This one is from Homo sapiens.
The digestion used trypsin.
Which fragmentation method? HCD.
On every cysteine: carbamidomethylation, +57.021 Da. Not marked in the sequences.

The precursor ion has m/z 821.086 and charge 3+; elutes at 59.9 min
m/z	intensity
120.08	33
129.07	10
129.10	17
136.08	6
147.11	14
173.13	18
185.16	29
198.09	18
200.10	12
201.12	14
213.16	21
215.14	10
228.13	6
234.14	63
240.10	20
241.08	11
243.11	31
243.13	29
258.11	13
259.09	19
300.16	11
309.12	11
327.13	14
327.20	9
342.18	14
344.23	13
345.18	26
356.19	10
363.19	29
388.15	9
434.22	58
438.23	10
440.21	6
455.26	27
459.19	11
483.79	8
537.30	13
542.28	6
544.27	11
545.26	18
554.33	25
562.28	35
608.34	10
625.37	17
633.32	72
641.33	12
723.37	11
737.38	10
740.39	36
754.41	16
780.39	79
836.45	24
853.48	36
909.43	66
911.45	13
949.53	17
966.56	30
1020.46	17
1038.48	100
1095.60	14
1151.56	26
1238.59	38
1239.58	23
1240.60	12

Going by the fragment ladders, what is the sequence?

In neutral form, the 3+ precursor at m/z 821.086 has a mass of 2460.236 Da.

y series, C-terminal end first, starting from the mass of water plus a proton (19.018):
y1 147.11: +128.09 = K
y2 234.14: +87.03 = S
y3 363.19: +129.05 = E
y4 434.22: +71.03 = A
y5 562.28: +128.06 = Q
y6 633.32: +71.04 = A
y7 780.39: +147.07 = F
y8 909.43: +129.04 = E
y9 1038.48: +129.05 = E
y10 1151.56: +113.08 = L/I
y11 1238.59: +87.03 = S
The last y ion falls 1222.65 short of MH+, which corresponds to an unassigned stretch

We read the b series from the N-terminus, starting from a proton (1.007):
b2 213.16: +212.15 = possibly L/I + V (order not shown)
b3 327.20: +114.04 = N
b4 455.26: +128.06 = Q
b5 554.33: +99.07 = V
b6 625.37: +71.04 = A
b7 740.39: +115.02 = D
b8 853.48: +113.09 = L/I
b9 966.56: +113.08 = L/I
b10 1095.60: +129.04 = E

Across the two ladders, b 1095.60 to the complement of y 1238.59: 128.06 = Q

Partial sequence: [gap 212.15]NQVADLLEQSLEEFAQAESK. Mass does not tell L from I, so L stands for either.

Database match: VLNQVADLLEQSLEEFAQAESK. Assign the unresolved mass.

212.15 Da is VL, whose residues add up to 212.152.
Whole peptide: calculated 2460.238 Da, measured 2460.236.

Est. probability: 0.99
Fragment ions: immonium F = 120.08 | y1-H2O = 129.10 | y1 = 147.11 | int. SL-CO = 173.13 | a2 = 185.16 | int. AQ = 200.10 | int. SL = 201.12 | b2 = 213.16 | int. LE-CO = 215.14 | int. LN = 228.13 | y2 = 234.14 | int. EQ-H2O = 240.10 | int. EE-H2O = 241.08 | int. NQ = 243.11 | int. LE = 243.13 | int. EQ = 258.11 | int. EE = 259.09 | int. ADL = 300.16 | b3 = 327.20 | int. NQV = 342.18 | y3-H2O = 345.18 | int. LNQ = 356.19 | y3 = 363.19 | y4 = 434.22 | b4-NH3 = 438.23 | b4 = 455.26 | b5-NH3 = 537.30 | y5-H2O = 544.27 | y5-NH3 = 545.26 | b5 = 554.33 | y5 = 562.28 | b6-NH3 = 608.34 | b6 = 625.37 | y6 = 633.32 | b7-NH3 = 723.37 | b7 = 740.39 | y7 = 780.39 | b8-NH3 = 836.45 | b8 = 853.48 | y8 = 909.43 | b9-NH3 = 949.53 | b9 = 966.56 | y9-H2O = 1020.46 | y9 = 1038.48 | b10 = 1095.60 | y10 = 1151.56 | y11 = 1238.59